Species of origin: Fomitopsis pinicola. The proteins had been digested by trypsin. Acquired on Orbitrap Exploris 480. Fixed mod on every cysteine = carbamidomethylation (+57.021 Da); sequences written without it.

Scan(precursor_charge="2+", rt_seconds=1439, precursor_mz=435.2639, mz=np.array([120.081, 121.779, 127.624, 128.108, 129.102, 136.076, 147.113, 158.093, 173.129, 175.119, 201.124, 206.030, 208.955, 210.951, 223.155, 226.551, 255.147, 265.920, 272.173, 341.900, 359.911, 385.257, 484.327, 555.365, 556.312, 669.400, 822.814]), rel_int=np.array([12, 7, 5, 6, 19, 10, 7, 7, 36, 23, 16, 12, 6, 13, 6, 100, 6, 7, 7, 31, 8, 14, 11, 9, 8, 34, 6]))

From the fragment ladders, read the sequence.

Precursor neutral mass is 868.513 Da (m/z 435.2639, charge state 2+).

y ions in order from the C-terminus, measured from water plus a proton (19.018):
y1 175.119: +156.101 = R
y2 272.173: +97.054 = P
y3 385.257: +113.084 = L/I
y4 484.327: +99.070 = V
y5 555.365: +71.038 = A
y6 669.400: +114.035 = N
The whole peptide (MH+) lies 200.12 above the last y ion, matching a gap consistent with L/I + S, or T + V

Partial sequence: [200.12 Da]NAVLPR. I and L are not distinguished.

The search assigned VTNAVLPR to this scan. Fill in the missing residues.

- VT: calculated 200.116, observed 200.12
The peptide's calculated mass is 868.513 Da.

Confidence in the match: 99%
Annotated peaks: 173.129 [a2]; 669.400 [y6]; 175.119 [y1]; 201.124 [b2]; 385.257 [y3]; 484.327 [y4]; 555.365 [y5]; 158.093 [y1-NH3]; 272.173 [y2]; 255.147 [y2-NH3]